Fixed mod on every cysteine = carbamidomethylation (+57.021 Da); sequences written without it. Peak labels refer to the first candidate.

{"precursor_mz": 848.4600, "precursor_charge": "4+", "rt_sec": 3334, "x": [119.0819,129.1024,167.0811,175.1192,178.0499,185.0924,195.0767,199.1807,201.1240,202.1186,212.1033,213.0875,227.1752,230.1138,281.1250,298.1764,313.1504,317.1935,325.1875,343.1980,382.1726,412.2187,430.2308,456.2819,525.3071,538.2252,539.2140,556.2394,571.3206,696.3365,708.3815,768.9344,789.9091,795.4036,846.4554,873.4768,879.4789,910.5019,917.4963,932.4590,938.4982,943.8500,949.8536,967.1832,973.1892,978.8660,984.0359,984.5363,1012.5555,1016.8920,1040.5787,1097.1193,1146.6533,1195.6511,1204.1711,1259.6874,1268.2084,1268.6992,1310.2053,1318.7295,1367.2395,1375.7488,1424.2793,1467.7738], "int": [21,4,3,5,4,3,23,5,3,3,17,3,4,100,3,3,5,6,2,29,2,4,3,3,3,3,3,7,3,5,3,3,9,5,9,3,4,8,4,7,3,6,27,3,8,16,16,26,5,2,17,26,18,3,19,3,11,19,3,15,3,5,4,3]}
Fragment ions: 175.12 y(1) +R; 317.19 y(3) +AA; 696.34 y(6) +YSE; 795.40 y(7) +V; 932.46 y(8) +H; 708.38 y(12)++; 789.91 y(13)++ +Y; 846.46 y(14)++ +L; 910.50 y(15)++ +K; 984.04 y(16)++ +F; 1040.58 y(17)++ +I; 1097.12 y(18)++ +L; 1146.65 y(19)++ +V; 1204.17 y(20)++ +D; 1268.21 y(21)++ +Q; 1318.73 y(22)++ +T; 879.48 y(22)+++; 1375.75 y(23)++ +N; 917.50 y(23)+++; 1424.28 y(24)++ +P; 949.85 y(24)+++; 1467.77 y(25)++ +S; 978.87 y(25)+++; 230.11 b(2) +TQ; 343.20 b(3) +I; 456.28 b(4) +L; 1195.65 y(20)-NH3++; 1259.69 y(21)-NH3++; 1310.21 y(22)-NH3++; 1367.24 y(23)-NH3++; 212.10 b(2)-H2O; 213.09 b(2)-NH3; 325.19 b(3)-H2O; 525.31 b(5)-H2O; 202.12 a(2); 167.08 internal SP-H2O; 185.09 internal SP; 199.18 internal IL-CO; 201.12 internal LS; 227.18 internal IL; 298.18 internal LSP; 313.15 internal PNT; 412.22 internal LSPN; 556.24 internal PNTQD; 984.54 y(16)++ 13C; 1268.70 y(21)++ 13C
Assignment: TQILSPNTQDVLIFKLYQRAKHVYSEAAR picked at isotope +1
Confidence in the match: medium
Next best: TQILSPN[+0.9840]TQDVLIFKLYQRAKHVYSEAAR, very low
Taxon: Homo sapiens
Observed mass: 3389.811 Da (M+1 peak)

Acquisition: Origin (species): Homo sapiens. Enzymatic digestion was performed using trypsin. Peptide fragmentation: HCD.